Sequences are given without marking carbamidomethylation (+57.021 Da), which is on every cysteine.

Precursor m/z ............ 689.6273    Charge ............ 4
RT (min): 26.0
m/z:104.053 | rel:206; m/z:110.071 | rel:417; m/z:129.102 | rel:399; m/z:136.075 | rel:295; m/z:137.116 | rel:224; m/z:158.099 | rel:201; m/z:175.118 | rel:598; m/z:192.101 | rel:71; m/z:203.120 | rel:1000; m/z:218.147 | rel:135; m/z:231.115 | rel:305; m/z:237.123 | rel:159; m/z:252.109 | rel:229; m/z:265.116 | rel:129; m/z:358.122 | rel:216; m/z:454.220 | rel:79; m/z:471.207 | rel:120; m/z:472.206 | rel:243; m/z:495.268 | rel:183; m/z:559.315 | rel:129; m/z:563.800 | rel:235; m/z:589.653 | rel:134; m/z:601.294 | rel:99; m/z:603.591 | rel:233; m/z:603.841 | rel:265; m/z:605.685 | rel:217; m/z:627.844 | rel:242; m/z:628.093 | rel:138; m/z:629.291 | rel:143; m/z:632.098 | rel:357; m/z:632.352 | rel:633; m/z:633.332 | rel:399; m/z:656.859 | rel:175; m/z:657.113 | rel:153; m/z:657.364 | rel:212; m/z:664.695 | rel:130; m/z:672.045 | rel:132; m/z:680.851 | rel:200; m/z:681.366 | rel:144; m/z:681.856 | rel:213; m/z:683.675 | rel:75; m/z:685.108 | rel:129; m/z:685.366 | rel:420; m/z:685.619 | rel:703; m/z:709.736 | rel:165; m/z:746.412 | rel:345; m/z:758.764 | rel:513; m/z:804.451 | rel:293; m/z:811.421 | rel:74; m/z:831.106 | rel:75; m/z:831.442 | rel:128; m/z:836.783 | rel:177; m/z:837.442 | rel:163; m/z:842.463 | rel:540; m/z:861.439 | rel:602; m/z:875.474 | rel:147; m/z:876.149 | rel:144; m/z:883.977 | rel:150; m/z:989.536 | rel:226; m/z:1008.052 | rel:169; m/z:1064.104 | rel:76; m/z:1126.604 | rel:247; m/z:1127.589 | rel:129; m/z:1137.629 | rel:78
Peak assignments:
immonium M	104.053
immonium H	110.071
y(1)	175.118
a(2)	203.120
b(2)	231.115
internal-NH	252.109
y(8)++	495.268
y(9)++	559.315
b(14)+++	589.653
y(19)++++	603.591
y(19)++++ iso1	603.841
y(10)++	627.844
b(5)	629.291
y(20)++++	632.098
b(15)+++	632.352
y(5)	633.332
y(16)+++	672.045
p-NH3++++	685.366
p-NH3++++ iso1	685.619
y(17)+++	709.736
y(6)	746.412
y(18)+++	758.764
y(19)+++	804.451
b(13)-NH3++	811.421
y(20)+++	842.463
y(7)	861.439
y(21)+++	875.474
b(14)++	883.977
y(8)	989.536
y(17)++	1064.104
y(18)++	1137.629
Ranking:
1) MVNHFIAEFKRKHKKDISENKR - very high
Mods: none | Monoisotopic mass: 2754.4864 Da | Precursor mass error: -2.3 ppm | Backbone bonds with an ion: 13 of 21 | Source protein: Heat shock cognate 71 kDa protein (HSPA8, P11142) | Protein's organism: Homo sapiens

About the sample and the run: Source organism: Homo sapiens. For digestion, trypsin was used. The data were collected using HCD fragmentation.